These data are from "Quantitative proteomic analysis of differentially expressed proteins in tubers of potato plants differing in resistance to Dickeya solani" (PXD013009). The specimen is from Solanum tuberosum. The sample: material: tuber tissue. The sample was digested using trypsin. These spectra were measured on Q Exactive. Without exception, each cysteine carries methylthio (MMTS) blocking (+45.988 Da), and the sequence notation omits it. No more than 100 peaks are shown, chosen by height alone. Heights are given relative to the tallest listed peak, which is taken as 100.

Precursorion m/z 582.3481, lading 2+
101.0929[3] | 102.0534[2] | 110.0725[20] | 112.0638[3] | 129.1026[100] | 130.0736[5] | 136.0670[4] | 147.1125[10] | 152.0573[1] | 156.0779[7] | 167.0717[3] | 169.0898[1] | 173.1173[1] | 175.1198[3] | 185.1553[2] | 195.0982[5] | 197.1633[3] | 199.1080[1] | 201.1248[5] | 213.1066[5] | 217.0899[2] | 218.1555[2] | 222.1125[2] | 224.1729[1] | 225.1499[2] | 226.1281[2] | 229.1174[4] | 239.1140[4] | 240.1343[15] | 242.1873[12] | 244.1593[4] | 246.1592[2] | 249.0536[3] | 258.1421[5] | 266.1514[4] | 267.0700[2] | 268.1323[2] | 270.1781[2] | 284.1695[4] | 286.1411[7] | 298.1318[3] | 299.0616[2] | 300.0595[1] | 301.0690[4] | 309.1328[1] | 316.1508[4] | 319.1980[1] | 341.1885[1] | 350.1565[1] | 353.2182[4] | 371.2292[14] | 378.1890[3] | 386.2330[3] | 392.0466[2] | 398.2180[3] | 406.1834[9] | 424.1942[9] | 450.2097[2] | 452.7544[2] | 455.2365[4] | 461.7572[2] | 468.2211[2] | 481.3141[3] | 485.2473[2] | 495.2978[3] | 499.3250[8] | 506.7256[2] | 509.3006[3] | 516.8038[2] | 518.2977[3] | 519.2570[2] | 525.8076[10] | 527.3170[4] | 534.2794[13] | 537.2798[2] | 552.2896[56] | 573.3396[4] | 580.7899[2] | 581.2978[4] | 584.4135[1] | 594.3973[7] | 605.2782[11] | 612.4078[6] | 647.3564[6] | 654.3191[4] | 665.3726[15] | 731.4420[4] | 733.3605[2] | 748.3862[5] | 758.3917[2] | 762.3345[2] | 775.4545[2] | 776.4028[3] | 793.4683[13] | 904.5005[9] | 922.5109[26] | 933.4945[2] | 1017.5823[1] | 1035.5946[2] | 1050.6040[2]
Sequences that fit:
* IKEKLPGGGHK, 99%
Mods: none; Elemental formula: C52H90N16O14; Theoretical neutral mass: 1162.6822 Da; Intensity explained: 61%; Cleavages seen: 10 of 10; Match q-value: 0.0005; Precursor neutral mass: 1162.682 Da; Order not fixed by the main ion series: none
Fragment matches: Imm-H at 110.07, y1-18 at 129.10, y1 at 147.11, b2-18 at 224.17, b2 at 242.19, y6-17^2+ at 268.13, y2 at 284.17, int. GGGH at 309.13, y3 at 341.19, b3-18 at 353.22, b3 at 371.23, y4 at 398.22, int. PGGGH at 406.18, y9-18^2+ at 452.75, y5 at 455.24, y9^2+ at 461.76, b4-18 at 481.31, b4 at 499.33, b10^2+ at 509.30, y10-18^2+ at 516.80, y10^2+ at 525.81, y6 at 552.29, precursor-18^2+ at 573.34, a5 at 584.41, b5-18 at 594.40, b5 at 612.41, y7 at 665.37, y8 at 793.47, y9-18 at 904.50, y9 at 922.51, b10 at 1017.58, y10 at 1050.60